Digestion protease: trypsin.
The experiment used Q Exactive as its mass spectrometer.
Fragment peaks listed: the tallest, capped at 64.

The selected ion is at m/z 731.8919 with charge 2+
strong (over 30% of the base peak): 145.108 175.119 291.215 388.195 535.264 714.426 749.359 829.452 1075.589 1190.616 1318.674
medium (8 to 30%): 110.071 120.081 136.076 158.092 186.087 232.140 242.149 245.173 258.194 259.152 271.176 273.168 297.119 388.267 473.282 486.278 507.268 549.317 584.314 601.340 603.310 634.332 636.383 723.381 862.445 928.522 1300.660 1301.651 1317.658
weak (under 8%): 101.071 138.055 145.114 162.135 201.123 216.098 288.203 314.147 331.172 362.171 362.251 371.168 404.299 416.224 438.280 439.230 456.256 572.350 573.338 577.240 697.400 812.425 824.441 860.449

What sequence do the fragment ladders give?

The neutral mass calculated from the precursor m/z 731.8919 and charge 2+ is 1461.769 Da.

The y series goes from the C-terminus, and its starting value is water plus a proton (19.018):
y1 175.119: +156.101 = R
y2 288.203: +113.084 = L/I
y4 473.282: +185.079 = perhaps A + N, or G + Q (order unknown)
y5 601.340: +128.058 = Q
y6 714.426: +113.086 = L/I
y7 829.452: +115.026 = D
y8 928.522: +99.070 = V
y9 1075.589: +147.067 = F
y10 1190.616: +115.027 = D
Beyond the last y ion, up to the whole peptide (MH+): 272.16 = Q with the terminal +144.10

b series, read from the N-terminus, starting from a proton (1.007):
b1 273.168: +272.161 = Q with the terminal +144.10
b2 388.195: +115.027 = D
b3 535.264: +147.069 = F
b4 634.332: +99.068 = V
b5 749.359: +115.027 = D
b6 862.445: +113.086 = L/I

The steps fix (+144.10)-QDFVDLQ<gap 185.079>LR, where a mass stands for residues that they leave open. Read L as L or I.

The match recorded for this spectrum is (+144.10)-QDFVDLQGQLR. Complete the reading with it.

GQ accounts for the 185.079 gap (calc. 185.080).
The peptide's calculated mass is 1461.770 Da.

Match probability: 0.99
Matched peaks: y6 = 714.426, y1 = 175.119, y9 = 1075.589, b2 = 388.195, whole tag = 145.108, b5 = 749.359, y10 = 1190.616, y7 = 829.452, b3 = 535.264, y8 = 928.522, b1 = 273.168, a3 = 507.268, p-NH3²⁺ = 723.381, Imm-F = 120.081, y4 = 473.282, y2-NH3 = 271.176, y5 = 601.340, b4 = 634.332, y1-NH3 = 158.092, b6 = 862.445, LQ internal = 242.149, QG internal = 186.087, y5-NH3 = 584.314, a1 = 245.173, b2-NH3 = 371.168, y7-NH3 = 812.425, y6-NH3 = 697.400, DFV internal = 362.171, Imm-Q = 101.071, y4-NH3 = 456.256, y2 = 288.203, QGQ internal = 314.147